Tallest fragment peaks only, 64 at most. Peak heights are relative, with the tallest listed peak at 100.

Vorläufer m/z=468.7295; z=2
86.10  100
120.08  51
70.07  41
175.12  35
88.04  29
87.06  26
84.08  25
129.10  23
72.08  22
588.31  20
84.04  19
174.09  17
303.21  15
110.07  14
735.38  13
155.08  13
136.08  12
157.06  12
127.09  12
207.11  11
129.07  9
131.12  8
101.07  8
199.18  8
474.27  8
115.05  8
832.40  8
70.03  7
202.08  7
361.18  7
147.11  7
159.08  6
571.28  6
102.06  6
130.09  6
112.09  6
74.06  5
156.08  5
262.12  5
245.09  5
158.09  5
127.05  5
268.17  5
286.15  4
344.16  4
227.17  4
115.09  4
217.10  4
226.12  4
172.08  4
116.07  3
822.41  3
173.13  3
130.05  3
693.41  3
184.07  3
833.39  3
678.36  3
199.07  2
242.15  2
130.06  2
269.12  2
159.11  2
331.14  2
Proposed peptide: NSFNLE(+57.02)R (tentative); alternatively NSFNIE(+57.02)R (tentative)
Mass alone cannot separate the I and L versions.
Assigned peaks (best match): y1 at 175.12 | y2 at 361.18 | y3 at 474.27 | y4 at 588.31 | y5 at 735.38 | y6 at 822.41 | b2 at 202.08 | y1-17 at 158.09 | y2-17 at 344.16 | y4-17 at 571.28 | b2-18 at 184.07 | b3-18 at 331.14 | a1 at 87.06 | a2 at 174.09 | internal FN at 262.12 | L/I immonium at 86.10 | R-17 immonium at 112.09 | F immonium at 120.08

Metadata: Cleavage enzyme: trypsin. Fragmented using HCD.